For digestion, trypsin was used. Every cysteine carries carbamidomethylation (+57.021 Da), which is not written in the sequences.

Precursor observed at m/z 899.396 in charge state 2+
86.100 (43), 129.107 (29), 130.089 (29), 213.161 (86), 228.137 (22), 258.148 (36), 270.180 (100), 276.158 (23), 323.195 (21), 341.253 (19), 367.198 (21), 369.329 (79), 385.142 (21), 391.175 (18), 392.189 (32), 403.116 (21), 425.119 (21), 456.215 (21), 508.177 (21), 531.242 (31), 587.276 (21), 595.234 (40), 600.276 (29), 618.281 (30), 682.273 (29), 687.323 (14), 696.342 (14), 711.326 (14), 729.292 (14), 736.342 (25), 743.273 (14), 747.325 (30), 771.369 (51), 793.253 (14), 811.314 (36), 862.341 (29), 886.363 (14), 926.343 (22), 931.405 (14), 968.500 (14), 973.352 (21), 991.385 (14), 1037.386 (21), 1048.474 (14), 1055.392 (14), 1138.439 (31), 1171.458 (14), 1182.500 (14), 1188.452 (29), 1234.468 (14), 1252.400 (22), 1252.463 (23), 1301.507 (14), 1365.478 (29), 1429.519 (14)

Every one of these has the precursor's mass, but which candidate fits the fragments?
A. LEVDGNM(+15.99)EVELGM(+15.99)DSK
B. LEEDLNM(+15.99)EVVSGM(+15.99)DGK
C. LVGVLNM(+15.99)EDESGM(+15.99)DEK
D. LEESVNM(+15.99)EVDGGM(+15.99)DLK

(C)

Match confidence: 99%
Interpreted peaks:
mz,ion
213.161,b2
258.148,y2-H2O
270.180,b3
276.158,y2
391.175,y3
531.242,y5-CH4SO
595.234,y5
682.273,y6
811.314,y7
862.341,y8-CH4SO
926.343,y8
991.385,y9-CH4SO
1037.386,y9-H2O
1055.392,y9
1252.463,y11-CH4SO
1429.519,y12